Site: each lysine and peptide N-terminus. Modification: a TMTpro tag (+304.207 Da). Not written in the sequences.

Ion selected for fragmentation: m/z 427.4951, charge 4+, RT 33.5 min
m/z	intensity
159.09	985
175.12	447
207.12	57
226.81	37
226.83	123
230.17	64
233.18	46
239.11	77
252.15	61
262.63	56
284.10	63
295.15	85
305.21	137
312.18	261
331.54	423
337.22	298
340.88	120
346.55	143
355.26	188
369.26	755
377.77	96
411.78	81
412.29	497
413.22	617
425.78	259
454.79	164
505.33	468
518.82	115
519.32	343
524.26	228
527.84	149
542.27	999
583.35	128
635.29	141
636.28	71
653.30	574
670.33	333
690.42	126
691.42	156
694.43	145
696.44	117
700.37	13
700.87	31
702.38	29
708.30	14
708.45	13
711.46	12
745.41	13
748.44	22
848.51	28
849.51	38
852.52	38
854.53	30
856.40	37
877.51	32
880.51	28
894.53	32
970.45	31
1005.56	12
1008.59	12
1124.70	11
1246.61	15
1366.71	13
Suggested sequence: KNWQETHR
Confidence: 0.99
Chemical formula: C63[13C]14H121N19[15N]4O20; Precursor mass error: +0.2 ppm; Matched intensity: 57%; Taxon: Bdellovibrio bacteriovorus; Precursor neutral mass: 1705.951 Da; Stretches of unproven order: none
Peak assignments:
159.09	985	immonium W
175.12	447	y1
207.12	57	y3^2
226.81	37	?
226.83	123	?
230.17	64	?
233.18	46	?
239.11	77	int TH
252.15	61	?
262.63	56	y4-H2O^2
284.10	63	?
295.15	85	y2-NH3
305.21	137	whole tag
312.18	261	y2
331.54	423	?
337.22	298	?
340.88	120	?
346.55	143	?
355.26	188	?
369.26	755	b1^2
377.77	96	?
411.78	81	?
412.29	497	?
413.22	617	y3
425.78	259	?
454.79	164	?
505.33	468	?
518.82	115	?
519.32	343	b3^2
524.26	228	y4-H2O
527.84	149	?
542.27	999	y4
583.35	128	b4^2
635.29	141	?
636.28	71	?
653.30	574	y5-NH3
670.33	333	y5
690.42	126	?
691.42	156	?
694.43	145	?
696.44	117	?
700.37	13	?
700.87	31	?
702.38	29	?
708.30	14	?
708.45	13	?
711.46	12	?
745.41	13	?
748.44	22	?
848.51	28	?
849.51	38	?
852.52	38	?
854.53	30	?
856.40	37	y6
877.51	32	?
880.51	28	?
894.53	32	?
970.45	31	y7
1005.56	12	?
1008.59	12	?
1124.70	11	?
1246.61	15	?
1366.71	13	?

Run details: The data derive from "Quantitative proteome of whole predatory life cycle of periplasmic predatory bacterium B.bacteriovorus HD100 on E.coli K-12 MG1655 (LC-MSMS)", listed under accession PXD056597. Sample species: Bdellovibrio bacteriovorus HD100. Sample conditions: strain: HD100 and K-12 MG1655; material: cell pellet; genotype: wild type; medium: Ca/HEPES buffer. Protease used: trypsin. Acquisition was done on Orbitrap Fusion Lumos.